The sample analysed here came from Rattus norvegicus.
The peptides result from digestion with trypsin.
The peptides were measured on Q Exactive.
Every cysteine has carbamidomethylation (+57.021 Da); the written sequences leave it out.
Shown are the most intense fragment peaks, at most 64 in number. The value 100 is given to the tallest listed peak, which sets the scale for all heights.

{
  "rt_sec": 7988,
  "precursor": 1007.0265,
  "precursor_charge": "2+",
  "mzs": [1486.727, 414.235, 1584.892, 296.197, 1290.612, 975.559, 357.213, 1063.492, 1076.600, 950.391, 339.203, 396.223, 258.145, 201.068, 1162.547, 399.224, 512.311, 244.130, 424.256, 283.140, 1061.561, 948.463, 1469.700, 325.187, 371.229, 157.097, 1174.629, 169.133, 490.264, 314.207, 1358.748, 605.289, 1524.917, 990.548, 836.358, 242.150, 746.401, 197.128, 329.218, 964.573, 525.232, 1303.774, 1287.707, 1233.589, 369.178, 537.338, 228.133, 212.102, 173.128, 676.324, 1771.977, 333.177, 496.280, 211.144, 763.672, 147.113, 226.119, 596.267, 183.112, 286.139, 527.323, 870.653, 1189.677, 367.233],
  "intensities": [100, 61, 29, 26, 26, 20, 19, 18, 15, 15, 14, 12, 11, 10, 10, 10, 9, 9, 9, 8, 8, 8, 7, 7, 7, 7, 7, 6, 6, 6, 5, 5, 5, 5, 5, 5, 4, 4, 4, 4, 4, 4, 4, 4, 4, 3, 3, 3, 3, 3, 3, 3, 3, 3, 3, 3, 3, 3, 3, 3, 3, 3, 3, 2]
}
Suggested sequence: (+43.01)-ISLGLPVGAVINCADNTGAK
Certainty: 90%
Modifications: carbamylation on the N-terminus
Elemental formula: C85H145N25O29S
Protein match: Large ribosomal subunit protein uL14 (Rpl23, P62832)
Location: 16-35
Measured neutral mass: 2012.038 Da
Order not fixed by the main ion series: P6-V7, N16-A19
Ions assigned: 1486.727 -> y15 | 414.235 -> b4 | 1290.612 -> y13 | 357.213 -> b3 | 1063.492 -> y10 | 950.391 -> y9 | 339.203 -> b3-H2O | 396.223 -> b4-H2O | 258.145 -> y3-NH3 | 1162.547 -> y11 | 244.130 -> b2 | 424.256 -> internal PVGAV | 1469.700 -> y15-NH3 | 325.187 -> internal PVGA | 371.229 -> internal SLGL | 157.097 -> b1 | 169.133 -> internal PV-CO | 490.264 -> y5 | 605.289 -> y6 | 836.358 -> y8 | 197.128 -> internal PV | 329.218 -> a3 | 1233.589 -> y12 | 537.338 -> internal PVGAVI | 228.133 -> internal IN | 676.324 -> y7 | 211.144 -> internal LP | 147.113 -> y1 | 226.119 -> b2-H2O | 527.323 -> b5 | 367.233 -> internal GLPV